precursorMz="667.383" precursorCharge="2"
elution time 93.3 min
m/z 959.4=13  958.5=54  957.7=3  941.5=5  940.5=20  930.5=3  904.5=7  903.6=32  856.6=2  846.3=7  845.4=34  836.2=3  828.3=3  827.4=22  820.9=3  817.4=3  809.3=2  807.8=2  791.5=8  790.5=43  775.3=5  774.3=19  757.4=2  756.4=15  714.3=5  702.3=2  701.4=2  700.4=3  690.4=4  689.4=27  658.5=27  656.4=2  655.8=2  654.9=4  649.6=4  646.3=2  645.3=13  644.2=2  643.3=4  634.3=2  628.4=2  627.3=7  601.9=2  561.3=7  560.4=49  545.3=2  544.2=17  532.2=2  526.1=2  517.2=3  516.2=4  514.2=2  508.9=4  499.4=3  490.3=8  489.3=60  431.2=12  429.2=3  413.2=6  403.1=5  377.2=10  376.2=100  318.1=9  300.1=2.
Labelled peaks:
y1 +K[TMT6plex]: 376.2
y2 +I: 489.3
y3 +A: 560.4
y4 +E: 689.4
y5 +T: 790.5
y6 +L: 903.6
b3 +MDA: 318.1
b4 +I: 431.2
b5 +L: 544.2
b6 +T: 645.3
b7 +E: 774.3
b8 +A: 845.4
b9 +I: 958.5
b3-18: 300.1
b4-18: 413.2
b6-18: 627.3
b7-18: 756.4
b8-18: 827.4
b9-18: 940.5
a4: 403.1
a5: 516.2
a8: 817.4
a9: 930.5
precursor-18^2+: 658.5
y1 M+1: 377.2
y2 M+1: 490.3
b5 M+1: 545.3
y3 M+1: 561.3
b6-18 M+1: 628.4
b6 M+1: 646.3
y4 M+1: 690.4
b7-18 M+1: 757.4
b7 M+1: 775.3
y5 M+1: 791.5
b8-18 M+1: 828.3
b8 M+1: 846.3
y6 M+1: 904.5
b9-18 M+1: 941.5
b9 M+1: 959.4
Best hit: MDAILTEAIK[TMT6plex] (99%)
Mods: a TMT 6/10/11-plex tag on K10; Chemical formula: C56[13C]4H105N12[15N]O18S; Bonds covered: 7 of 9; Taxon: Homo sapiens; Precursor neutral mass: 1332.751 Da

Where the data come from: This sample is of Homo sapiens origin. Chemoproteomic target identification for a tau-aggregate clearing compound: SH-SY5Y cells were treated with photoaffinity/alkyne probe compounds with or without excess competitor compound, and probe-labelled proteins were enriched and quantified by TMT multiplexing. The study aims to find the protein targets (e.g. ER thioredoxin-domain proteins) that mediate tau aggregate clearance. Experimental condition: strain: SH-SY5Y; material: cell lysate; extract: streptavidin enrichment of probe-labelled proteins. Proteins were cut into peptides with trypsin. Spectra from Orbitrap Fusion Lumos, fragmentation method CID. Low-resolution MS/MS; allow 0.5 m/z on fragment masses.